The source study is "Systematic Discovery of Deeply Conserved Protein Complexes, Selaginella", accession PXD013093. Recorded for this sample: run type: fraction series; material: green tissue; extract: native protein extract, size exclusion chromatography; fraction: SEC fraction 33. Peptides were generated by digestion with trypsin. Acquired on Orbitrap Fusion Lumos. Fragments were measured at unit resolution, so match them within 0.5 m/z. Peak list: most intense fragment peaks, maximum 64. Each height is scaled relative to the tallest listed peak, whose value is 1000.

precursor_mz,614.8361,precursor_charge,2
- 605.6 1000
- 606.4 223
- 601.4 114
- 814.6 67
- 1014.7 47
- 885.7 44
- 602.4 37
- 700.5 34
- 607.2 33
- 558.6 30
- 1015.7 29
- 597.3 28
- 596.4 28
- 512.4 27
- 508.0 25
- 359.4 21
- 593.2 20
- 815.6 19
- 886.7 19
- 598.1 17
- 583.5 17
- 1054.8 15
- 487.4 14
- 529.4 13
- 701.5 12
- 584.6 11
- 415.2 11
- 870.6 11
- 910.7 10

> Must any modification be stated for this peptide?
None to report.

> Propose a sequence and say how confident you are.
#1 ITEANVNQALR, 99%

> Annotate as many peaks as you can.
prec-H2O^2	605.6
y5	601.4
y7	814.6
y9	1014.7
y8	885.7
y5 iso1	602.4
y6	700.5
y10^2	558.6
y9 iso1	1015.7
b5-NH3	512.4
y9^2	508.0
y3	359.4
y7 iso1	815.6
y8 iso1	886.7
y4	487.4
b5	529.4
y6 iso1	701.5
b8	870.6

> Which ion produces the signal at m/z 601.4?
At m/z 601.4: y5, corresponding to the last 5 residues (NQALR), charge 1+.

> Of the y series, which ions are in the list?
y3, y4, y5, y6, y7, y8, y9 and y10.

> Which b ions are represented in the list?
b5 and b8.

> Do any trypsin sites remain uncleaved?
No site was missed.